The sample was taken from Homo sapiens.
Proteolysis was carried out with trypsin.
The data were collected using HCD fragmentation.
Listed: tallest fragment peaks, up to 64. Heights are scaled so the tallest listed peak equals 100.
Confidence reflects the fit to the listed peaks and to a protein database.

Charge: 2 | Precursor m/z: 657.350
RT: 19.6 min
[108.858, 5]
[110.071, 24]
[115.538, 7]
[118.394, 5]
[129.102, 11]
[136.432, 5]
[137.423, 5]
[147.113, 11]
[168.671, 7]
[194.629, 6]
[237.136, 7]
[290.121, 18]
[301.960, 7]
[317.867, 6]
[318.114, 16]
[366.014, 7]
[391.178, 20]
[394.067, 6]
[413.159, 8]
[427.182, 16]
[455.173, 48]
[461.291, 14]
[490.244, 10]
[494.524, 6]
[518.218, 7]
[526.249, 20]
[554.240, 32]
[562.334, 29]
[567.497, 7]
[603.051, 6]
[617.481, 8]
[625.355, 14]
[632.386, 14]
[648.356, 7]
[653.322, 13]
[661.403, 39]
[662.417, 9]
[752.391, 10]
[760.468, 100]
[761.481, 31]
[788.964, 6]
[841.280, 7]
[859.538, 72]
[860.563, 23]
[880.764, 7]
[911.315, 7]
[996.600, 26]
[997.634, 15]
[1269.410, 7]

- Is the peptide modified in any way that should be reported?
  Yes (acetylation on the N-terminus and oxidation on M1).

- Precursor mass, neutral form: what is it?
  Using (m/z − 1.00728) × 2, the mass is 1312.685 Da.

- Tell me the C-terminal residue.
  K, that is, lysine.

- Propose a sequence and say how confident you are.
  [+42.0106]-M[+15.9949]GAHVVVTARSK
Reliability: high, 99%

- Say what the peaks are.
  imm(H)	110.071
y1-H2O	129.102
y1	147.113
int. HV	237.136
a3	290.121
b3	318.114
b4	455.173
y4	461.291
b5-CH4SO	490.244
a5	526.249
b5	554.240
y5	562.334
p-CH4SO++	625.355
p-H2O++	648.356
b6	653.322
y6	661.403
b7	752.391
y7	760.468
y8	859.538
y9	996.600

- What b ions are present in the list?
  b3, b4, b5, b6 and b7.

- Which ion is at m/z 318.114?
  m/z 318.114: b3, the first 3 residues (MGA), charge 1+.